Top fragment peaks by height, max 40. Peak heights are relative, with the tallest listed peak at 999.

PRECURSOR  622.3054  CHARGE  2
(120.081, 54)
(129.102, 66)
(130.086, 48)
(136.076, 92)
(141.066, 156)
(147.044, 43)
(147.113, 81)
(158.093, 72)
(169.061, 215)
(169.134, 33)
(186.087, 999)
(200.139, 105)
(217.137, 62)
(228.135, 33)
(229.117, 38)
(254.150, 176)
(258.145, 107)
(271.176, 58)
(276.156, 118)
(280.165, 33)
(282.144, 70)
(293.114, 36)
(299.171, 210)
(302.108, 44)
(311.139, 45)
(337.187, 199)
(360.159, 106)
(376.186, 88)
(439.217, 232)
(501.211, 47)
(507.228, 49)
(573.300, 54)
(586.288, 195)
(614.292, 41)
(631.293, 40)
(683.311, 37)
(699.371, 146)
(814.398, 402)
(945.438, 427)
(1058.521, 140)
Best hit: ANIMDIFYEK
Probability: 99%
Mods: none
Molecular formula: C57H86N12O17S
Monoisotopic mass: 1242.5955 Da
Precursor mass error: +0.6 ppm
Intensity explained: 81%
Cleavages seen: 8 of 9
Peak identities: 186.087 is b2; 945.438 is y7; 814.398 is y6; 439.217 is y3; 169.061 is b2-NH3; 299.171 is b3; 586.288 is y4; 699.371 is y5; 1058.521 is y8; 276.156 is y2; 258.145 is y2-H2O; 360.159 is int IMD; 200.139 is int NI-CO; 136.076 is immonium Y; 376.186 is int DIF; 147.113 is y1; 158.093 is a2; 282.144 is b3-NH3; 129.102 is y1-H2O; 271.176 is a3; 120.081 is immonium F; 507.228 is int MDIF; 130.086 is y1-NH3; 311.139 is int FY; 229.117 is int DI; 293.114 is int YE; 228.135 is int NI

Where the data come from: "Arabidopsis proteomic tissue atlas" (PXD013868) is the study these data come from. Biological source: Arabidopsis thaliana. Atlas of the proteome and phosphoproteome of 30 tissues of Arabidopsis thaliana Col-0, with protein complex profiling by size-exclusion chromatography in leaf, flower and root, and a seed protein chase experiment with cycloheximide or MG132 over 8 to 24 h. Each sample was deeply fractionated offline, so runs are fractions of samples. Peptides were generated by digestion with trypsin. Spectra were recorded on Q Exactive HF using HCD fragmentation.